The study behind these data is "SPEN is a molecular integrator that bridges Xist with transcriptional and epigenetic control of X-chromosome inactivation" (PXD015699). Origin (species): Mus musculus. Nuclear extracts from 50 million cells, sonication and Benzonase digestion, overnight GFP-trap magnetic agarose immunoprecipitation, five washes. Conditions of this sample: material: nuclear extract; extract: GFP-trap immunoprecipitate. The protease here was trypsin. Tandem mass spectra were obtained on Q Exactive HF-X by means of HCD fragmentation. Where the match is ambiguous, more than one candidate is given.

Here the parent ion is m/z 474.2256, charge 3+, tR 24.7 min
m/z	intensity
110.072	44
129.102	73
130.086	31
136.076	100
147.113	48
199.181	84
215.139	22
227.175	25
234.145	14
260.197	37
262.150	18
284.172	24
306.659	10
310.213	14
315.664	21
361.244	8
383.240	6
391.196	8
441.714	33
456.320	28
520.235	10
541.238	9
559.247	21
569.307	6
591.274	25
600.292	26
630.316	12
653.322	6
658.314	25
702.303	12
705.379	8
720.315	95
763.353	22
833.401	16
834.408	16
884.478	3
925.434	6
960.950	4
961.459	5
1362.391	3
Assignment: DGERTVYCNVHK - confident, 99%
Formula: C59H93N19O20S | Precursor mass error: -1.1 ppm | From protein: Transcription intermediary factor 1-beta (Trim28, Q62318) | Residues: 203-214 | Organism: Mus musculus | Observed mass: 1419.655 Da | Order not shown by the fragments: G2-T5, C8-N9
Peak annotations:
* 147.113 = y1 +K
* 284.172 = y2 +H
* 383.240 = y3 +V
* 600.292 = y5 +CN
* 763.353 = y6 +Y
* 653.322 = y11^2
* 559.247 = b5
* 658.314 = b6 +V
* 129.102 = y1-H2O
* 130.086 = y1-NH3
* 541.238 = b5-H2O
* 630.316 = a6
* 110.072 = immonium H
* 136.076 = immonium Y
Apparently also in the isolation window: IIEAEESR (2+), giving b2 227.175, y2 262.150, y3 391.196, y4 520.235, y5 591.274, y6 720.315, y7 833.401